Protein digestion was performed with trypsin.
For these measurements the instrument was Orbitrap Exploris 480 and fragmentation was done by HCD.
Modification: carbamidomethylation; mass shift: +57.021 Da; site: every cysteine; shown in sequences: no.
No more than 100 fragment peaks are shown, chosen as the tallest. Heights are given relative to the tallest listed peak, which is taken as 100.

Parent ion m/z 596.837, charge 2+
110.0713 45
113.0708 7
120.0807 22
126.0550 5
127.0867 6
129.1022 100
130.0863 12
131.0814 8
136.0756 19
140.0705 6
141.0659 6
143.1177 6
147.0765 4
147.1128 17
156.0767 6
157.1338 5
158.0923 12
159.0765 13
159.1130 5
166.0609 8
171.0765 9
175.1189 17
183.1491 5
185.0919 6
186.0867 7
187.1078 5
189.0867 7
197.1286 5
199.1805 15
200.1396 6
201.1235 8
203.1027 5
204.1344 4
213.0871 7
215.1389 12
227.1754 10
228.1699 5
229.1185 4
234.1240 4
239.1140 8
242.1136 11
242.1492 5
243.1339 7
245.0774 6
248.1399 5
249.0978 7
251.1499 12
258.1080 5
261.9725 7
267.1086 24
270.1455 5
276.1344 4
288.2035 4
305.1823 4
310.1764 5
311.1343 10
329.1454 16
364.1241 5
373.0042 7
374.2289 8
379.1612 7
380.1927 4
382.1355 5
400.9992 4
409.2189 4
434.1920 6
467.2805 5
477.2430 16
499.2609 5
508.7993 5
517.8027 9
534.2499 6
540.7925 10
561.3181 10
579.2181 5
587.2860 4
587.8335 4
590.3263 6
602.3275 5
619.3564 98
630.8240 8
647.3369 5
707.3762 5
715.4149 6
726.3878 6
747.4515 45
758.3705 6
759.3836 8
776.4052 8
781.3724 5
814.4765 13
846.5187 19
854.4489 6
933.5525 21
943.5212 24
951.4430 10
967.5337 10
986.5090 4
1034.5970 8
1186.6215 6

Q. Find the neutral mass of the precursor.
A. 1191.659 Da, which is the difference m/z − 1.00728 multiplied by 2.

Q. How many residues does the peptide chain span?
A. 11 residues long.

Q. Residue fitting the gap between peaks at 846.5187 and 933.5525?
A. Gap 87.0338: serine (S), residue mass 87.0320.

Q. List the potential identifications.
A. ASTSVKPIFSR [99%]

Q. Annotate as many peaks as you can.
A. 175.1189 [y1], 409.2189 [y3], 619.3564 [y5], 747.4515 [y6], 374.2289 [y6^2+], 846.5187 [y7], 933.5525 [y8], 467.2805 [y8^2+], 1034.5970 [y9], 517.8027 [y9^2+], 561.3181 [y10^2+], 159.0765 [b2], 158.0923 [y1-NH3], 602.3275 [y5-NH3], 508.7993 [y9-H2O^2+], 141.0659 [b2-H2O], 242.1136 [b3-H2O], 329.1454 [b4-H2O], 131.0814 [a2], 587.8335 [parent-H2O^2+], 120.0807 [immonium F]

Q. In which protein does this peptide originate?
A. NADH dehydrogenase [ubiquinone] 1 alpha subcomplex subunit 6 (NDUFA6, Q02366), residues 13 to 23.

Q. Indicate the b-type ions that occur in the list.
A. b2.

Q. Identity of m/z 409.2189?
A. m/z 409.2189 is assigned as y3, that is, the last 3 residues (FSR), charge 1+.